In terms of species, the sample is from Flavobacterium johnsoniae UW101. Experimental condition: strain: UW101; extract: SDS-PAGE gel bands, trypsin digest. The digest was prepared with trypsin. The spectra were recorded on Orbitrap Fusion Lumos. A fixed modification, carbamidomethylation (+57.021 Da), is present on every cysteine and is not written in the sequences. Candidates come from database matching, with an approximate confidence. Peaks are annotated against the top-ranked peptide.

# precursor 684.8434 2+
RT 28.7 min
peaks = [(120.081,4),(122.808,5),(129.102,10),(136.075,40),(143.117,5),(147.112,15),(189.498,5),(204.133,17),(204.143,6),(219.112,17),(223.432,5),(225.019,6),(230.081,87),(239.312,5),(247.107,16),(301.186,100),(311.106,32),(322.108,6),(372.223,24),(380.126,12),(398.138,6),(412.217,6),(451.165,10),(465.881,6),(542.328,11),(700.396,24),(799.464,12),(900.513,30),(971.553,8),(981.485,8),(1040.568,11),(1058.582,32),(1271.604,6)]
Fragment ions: y3 301.186, imm(Y) 136.075, b2 311.106, y12 1058.582, y10 900.513, y4 372.223, y8 700.396, y2 204.133, b2-CH4SO 247.107, y1 147.112, y9 799.464, b3-H2O 380.126, y6 542.328, y12-H2O 1040.568, b4-H2O 451.165, y1-H2O 129.102, y11 971.553, b3 398.138
Suggested sequence: YM(+15.99)SATVSAGLAPGK, 99%
Chemical formula: C59H97N15O20S; Explained intensity: 70%; Backbone bonds with an ion: 10 of 13; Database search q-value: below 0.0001; Taxon: Flavobacterium johnsoniae; Precursor neutral mass: 1367.672 Da